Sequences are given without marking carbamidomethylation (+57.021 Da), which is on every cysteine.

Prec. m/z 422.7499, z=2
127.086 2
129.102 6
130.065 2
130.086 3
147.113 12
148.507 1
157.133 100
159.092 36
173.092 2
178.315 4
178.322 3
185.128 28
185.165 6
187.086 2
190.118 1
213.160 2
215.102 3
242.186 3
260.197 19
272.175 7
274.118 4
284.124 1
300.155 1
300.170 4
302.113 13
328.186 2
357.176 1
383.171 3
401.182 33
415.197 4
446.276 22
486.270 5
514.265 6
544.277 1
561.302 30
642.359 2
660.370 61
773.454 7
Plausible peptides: {"ALVDWLK": "high, 95%"}
PTMs: none
Formula: C41H65N9O10
Theoretical neutral mass: 843.4854 Da
Error: -0.2 ppm
Share of listed intensity explained: 93%
What each peak is:
  147.11 y1
  260.20 y2
  446.28 y3
  561.30 y4
  660.37 y5
  773.45 y6
  185.13 b2
  129.10 y1-H2O
  130.09 y1-NH3
  242.19 y2-H2O
  544.28 y4-NH3
  642.36 y5-H2O
  157.13 a2
  185.17 int LV-CO
  213.16 int LV
  215.10 int VD
  272.18 int WL-CO
  274.12 int DW-CO
  300.17 int WL
  302.11 int DW
  328.19 int LVD
  401.18 int VDW
  415.20 int DWL
  514.27 int LVDW
  159.09 imm(W)

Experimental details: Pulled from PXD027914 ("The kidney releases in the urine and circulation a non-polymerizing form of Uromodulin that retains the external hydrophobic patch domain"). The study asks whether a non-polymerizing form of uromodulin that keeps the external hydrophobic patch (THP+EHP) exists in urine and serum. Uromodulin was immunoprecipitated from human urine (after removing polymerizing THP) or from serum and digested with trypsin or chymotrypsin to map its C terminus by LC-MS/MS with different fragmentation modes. Sample conditions: organism: Homo sapiens; method: Orbitrap Fusion Lumos, trypsin digest, EThcD. The protease used was trypsin. These are HCD spectra.